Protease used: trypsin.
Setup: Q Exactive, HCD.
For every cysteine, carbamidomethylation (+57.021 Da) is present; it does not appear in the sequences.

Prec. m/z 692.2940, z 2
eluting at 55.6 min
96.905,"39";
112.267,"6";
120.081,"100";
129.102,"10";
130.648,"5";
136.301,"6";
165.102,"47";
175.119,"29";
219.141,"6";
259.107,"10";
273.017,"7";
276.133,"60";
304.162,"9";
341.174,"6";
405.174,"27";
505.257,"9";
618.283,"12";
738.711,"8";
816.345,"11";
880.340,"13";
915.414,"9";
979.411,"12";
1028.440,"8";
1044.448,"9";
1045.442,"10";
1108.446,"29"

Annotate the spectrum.
y1 +R 175.12; y2 +E 304.16; y5 +NAE 618.28; y8 +VM[+15.9949]D 979.41; y9 +E 1108.45; b2 +FQ 276.13; b3 +E 405.17; b7 880.34; y7-CH4SO 816.35; y8-CH4SO 915.41; y9-CH4SO 1044.45; b2-NH3 259.11; imm(F) 120.08

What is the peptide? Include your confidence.
1. FQEVM[+15.9949]DNAEER (prob. 99%)